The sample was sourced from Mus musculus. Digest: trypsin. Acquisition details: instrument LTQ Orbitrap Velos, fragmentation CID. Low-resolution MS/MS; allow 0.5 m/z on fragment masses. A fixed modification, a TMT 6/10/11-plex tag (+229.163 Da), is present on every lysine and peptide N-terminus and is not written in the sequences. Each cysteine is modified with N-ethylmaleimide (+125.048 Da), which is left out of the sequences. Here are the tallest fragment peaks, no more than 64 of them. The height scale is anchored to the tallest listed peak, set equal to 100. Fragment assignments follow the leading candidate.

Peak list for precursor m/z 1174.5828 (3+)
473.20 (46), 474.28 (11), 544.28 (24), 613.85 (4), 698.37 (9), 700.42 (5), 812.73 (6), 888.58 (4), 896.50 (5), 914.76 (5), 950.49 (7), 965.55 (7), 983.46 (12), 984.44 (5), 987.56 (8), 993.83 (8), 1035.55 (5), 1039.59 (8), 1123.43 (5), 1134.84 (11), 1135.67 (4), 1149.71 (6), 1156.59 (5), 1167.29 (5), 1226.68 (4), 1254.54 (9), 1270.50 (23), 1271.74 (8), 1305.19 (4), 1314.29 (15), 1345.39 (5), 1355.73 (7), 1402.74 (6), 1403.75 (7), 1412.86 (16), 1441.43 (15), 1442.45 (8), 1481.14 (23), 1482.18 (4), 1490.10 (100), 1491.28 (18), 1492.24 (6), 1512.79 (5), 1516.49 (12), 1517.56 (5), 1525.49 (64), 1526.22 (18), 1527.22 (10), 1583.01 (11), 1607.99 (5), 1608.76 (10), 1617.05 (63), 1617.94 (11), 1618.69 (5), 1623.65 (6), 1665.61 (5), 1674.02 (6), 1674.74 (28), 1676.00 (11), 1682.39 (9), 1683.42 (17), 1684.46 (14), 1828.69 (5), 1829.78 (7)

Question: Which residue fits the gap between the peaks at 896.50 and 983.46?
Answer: Measured gap 86.96 versus residue mass 87.03: a match to serine (S).

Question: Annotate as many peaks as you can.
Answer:
1490.10  y26++
1525.49  y27++
1617.05  b27++
473.20  b2+
1674.74  b28++
544.28  b3+
1481.14  y26-NH3++ or y26-H2O++
1270.50  y21++
1412.86  y24++
1441.43  y25++
1516.49  y27-H2O++
983.46  b8+
1583.01  y28++
1134.84  y18++
474.28  b2+ iso1
698.37  b5+
1254.54  b11+
1039.59  y6+
965.55  b8-H2O+
950.49  y14++
1403.75  y24-H2O++
1623.65  y11-NH3+
896.50  b7+
984.44  b8+ iso1
1607.99  b27-H2O++
1512.79  y10+
1828.69  y13+
1035.55  y16++
1226.68  a11+

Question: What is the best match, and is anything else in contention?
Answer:
1) QDAPGPTSPSSPTAVASTQSAEWNKYDDR (confidence 0.99)